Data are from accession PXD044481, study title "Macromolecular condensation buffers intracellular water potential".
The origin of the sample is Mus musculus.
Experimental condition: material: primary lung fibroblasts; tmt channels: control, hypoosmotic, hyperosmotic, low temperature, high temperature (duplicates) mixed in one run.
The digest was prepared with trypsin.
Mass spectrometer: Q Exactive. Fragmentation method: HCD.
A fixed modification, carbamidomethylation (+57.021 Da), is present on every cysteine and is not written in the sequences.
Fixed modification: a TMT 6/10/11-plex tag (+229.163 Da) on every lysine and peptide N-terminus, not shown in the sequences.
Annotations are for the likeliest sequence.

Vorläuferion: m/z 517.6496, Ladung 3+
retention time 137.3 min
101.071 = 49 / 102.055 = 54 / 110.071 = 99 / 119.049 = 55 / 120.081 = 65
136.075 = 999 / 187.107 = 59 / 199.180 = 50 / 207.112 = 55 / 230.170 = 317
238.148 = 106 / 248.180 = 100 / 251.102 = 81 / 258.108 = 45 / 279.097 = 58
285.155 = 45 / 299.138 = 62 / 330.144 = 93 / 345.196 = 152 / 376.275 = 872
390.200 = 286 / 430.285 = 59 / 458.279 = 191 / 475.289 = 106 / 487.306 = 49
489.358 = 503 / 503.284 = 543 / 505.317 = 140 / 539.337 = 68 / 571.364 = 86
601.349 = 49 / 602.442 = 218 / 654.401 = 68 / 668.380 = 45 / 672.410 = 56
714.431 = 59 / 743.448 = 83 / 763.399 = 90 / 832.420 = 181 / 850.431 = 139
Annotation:
ion	m/z
y1 +K	376.28
y2 +L	489.36
y3 +L	602.44
b1 +C	390.20
b2 +I	503.28
b4 +PY	763.40
b5 +S	850.43
b5-H2O	832.42
a2	475.29
int(SV)	187.11
int(YS)	251.10
imm(Y)	136.08
cleaved tag	230.17
Peptide call: CIPYSVLLK
Probability: 99%
PTMs: only the fixed ones; Precursor mass error: -2.4 ppm; Bond coverage: 7 of 8; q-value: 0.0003; Source protein: COP9 signalosome complex subunit 7b (Cops7b, Q8BV13); Residues: 110-118; Precursor neutral mass: 1549.927 Da; Order not shown by the fragments: P3-Y4